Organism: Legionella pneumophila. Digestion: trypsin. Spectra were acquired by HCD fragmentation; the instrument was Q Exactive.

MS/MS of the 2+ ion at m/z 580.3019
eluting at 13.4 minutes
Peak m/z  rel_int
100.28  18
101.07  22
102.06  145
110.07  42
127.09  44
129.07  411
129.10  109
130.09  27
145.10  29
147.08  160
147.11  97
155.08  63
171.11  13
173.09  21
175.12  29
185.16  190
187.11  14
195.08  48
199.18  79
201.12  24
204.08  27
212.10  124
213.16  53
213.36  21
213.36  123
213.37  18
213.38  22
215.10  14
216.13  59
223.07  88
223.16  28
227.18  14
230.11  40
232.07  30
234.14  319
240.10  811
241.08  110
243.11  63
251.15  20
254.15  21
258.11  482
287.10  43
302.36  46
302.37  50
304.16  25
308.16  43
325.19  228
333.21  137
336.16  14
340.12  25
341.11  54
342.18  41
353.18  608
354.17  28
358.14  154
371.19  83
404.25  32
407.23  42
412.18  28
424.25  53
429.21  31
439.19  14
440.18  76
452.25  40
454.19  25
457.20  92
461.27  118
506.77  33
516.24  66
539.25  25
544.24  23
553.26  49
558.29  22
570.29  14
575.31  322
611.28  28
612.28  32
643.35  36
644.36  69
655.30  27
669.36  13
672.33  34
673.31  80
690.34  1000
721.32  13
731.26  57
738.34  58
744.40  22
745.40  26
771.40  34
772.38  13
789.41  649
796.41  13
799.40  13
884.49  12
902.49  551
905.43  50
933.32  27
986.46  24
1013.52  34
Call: EQLVDNGAVSK, 99%
Precursor mass error: +1.0 ppm
Explained intensity: 74%
Bond coverage: 9 of 10
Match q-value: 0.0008
Observed mass: 1158.589 Da
Annotation:
101.07	Q immonium
102.06	a1
129.07	int. GA
129.10	y1-H2O
130.09	y1-NH3
147.11	y1
171.11	int. AV
185.16	int. LV-CO
187.11	int. VS
213.16	int. LV
215.10	int. VD
216.13	y2-H2O
230.11	a2
234.14	y2
240.10	b2-H2O
241.08	b2-NH3
243.11	int. NGA
258.11	b2
287.10	int. DNG
333.21	y3
342.18	int. NGAV
353.18	b3-H2O
354.17	b3-NH3
358.14	int. DNGA
371.19	b3
404.25	y4
452.25	b4-H2O
461.27	y5
506.77	y10-H2O++
558.29	y6-NH3
575.31	y6
672.33	y7-H2O
673.31	y7-NH3
690.34	y7
738.34	b7-H2O
771.40	y8-H2O
772.38	y8-NH3
789.41	y8
884.49	y9-H2O
902.49	y9
1013.52	y10-NH3